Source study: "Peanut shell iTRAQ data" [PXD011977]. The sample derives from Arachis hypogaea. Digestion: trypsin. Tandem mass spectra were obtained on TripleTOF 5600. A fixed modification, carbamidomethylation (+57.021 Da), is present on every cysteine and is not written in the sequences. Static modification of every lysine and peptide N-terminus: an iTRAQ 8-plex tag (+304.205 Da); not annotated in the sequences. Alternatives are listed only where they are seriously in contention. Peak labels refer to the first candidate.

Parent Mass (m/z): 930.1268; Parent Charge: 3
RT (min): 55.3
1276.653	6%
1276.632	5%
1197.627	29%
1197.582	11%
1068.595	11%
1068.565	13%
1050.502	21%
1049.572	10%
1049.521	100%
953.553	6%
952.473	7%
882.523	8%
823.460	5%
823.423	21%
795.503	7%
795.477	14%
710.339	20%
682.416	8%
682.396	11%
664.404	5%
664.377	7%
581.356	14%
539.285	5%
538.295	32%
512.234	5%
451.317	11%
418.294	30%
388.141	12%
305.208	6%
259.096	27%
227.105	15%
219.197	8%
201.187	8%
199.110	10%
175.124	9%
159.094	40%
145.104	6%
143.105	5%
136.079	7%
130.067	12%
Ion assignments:
mz,ion
538.295,y4
710.339,y6 +GD
823.423,y7 +I
952.473,y8 +E
1049.521,y9 +P
1276.653,y11 +NI
418.294,b1 +L
581.356,b2 +Y
682.416,b3 +T
795.503,b4 +L
882.523,b5 +S
953.553,b6 +A
1068.595,b7 +D
1197.627,b8 +E
664.404,b3-H2O
512.234,internal PEIGD
136.079,immonium Y
159.094,immonium W
Sequence: LYTLSADEWENIPEIGDYSLR
Confidence: confident
Also possible: -
Modifications: only the fixed ones | Mass error: -11.6 ppm | Matched intensity: 61% | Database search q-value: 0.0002